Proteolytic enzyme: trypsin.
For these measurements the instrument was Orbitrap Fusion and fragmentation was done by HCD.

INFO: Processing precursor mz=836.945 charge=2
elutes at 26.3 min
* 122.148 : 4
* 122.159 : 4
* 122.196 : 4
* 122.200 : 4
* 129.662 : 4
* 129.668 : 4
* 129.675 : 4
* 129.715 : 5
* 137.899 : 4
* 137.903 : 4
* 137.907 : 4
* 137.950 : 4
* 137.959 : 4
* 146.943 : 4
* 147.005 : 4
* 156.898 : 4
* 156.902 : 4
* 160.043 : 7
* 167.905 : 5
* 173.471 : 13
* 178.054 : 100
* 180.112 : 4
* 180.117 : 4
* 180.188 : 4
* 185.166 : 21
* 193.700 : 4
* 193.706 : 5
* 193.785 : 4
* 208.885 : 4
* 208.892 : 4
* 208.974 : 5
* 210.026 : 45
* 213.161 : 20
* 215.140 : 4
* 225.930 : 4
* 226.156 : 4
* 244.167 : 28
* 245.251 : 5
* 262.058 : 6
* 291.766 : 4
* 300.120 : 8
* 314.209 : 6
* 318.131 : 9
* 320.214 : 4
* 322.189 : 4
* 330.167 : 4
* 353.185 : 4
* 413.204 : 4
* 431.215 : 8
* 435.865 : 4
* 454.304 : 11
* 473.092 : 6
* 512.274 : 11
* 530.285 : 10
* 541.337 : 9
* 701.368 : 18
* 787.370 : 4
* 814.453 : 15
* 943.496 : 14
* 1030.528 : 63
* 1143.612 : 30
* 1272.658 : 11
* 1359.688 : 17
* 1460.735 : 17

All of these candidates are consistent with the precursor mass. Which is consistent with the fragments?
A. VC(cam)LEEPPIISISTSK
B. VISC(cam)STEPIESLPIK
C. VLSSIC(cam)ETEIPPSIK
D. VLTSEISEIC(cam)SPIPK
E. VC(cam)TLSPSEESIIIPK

Best fit: D
The counts of b and y ions that match are 0 for A, 2 for B, 3 for C, 14 for D and 1 for E.

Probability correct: 99%
Peak assignments: {"y9": 1030.528, "y10": 1143.612, "y2": 244.167, "a2": 185.166, "b2": 213.161, "y6": 701.368, "y13": 1460.735, "y12": 1359.688, "y7": 814.453, "y8": 943.496, "y11": 1272.658, "b5-H2O": 512.274, "y4": 454.304, "b5": 530.285, "int(TSE)": 318.131, "y5": 541.337, "int(TSE-H2O)": 300.120, "int(LTSE)": 431.215, "b3": 314.209, "int(LT)": 215.140, "int(SEI)": 330.167, "y2-H2O": 226.156}